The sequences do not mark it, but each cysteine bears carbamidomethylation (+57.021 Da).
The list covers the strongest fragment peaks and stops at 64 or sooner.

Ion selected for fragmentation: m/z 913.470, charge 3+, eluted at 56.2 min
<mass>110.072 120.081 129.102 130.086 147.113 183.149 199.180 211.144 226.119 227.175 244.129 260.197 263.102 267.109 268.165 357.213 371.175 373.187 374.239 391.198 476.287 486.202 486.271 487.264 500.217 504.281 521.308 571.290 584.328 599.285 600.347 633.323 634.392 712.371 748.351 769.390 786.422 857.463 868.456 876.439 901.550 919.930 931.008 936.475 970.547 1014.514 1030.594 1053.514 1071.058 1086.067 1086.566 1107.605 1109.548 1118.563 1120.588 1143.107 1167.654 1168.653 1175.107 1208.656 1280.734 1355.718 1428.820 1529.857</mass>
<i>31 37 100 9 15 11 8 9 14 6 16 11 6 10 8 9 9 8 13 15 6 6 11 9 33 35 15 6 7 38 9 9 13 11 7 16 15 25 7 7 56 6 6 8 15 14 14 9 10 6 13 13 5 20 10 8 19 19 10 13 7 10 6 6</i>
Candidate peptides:
1) FDKIEDMAM[Oxidation]LTFLHEPAVLFNLK (55%)
2) FDKIEDM[Oxidation]AMLTFLHEPAVLFNLK (40%)
The peaks do not settle the modification site.
Neutral mass: 2737.388 Da
Fragment annotation, assuming the first:
110.072: imm H
120.081: imm F
129.102: y1-H2O
130.086: y1-NH3
147.113: y1
244.129: b4-NH3(2+)
260.197: y2
263.102: b2
267.109: internal HE
268.165: internal PAV
357.213: y3-NH3
373.187: b3-H2O
374.239: y3
391.198: b3
476.287: a4
486.271: b4-H2O
504.281: b4
521.308: y4
584.328: y10(2+)
633.323: b5
634.392: y5
748.351: b6
901.550: y8
1030.594: y9
1109.548: b19(2+)
1167.654: y10
1168.653: y10 isotope
1280.734: y11

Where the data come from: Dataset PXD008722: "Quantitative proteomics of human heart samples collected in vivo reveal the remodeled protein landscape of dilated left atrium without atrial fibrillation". Sampled organism(s): Homo sapiens. Cleavage enzyme: trypsin. The measurements used Q Exactive as the mass spectrometer and HCD for fragmentation.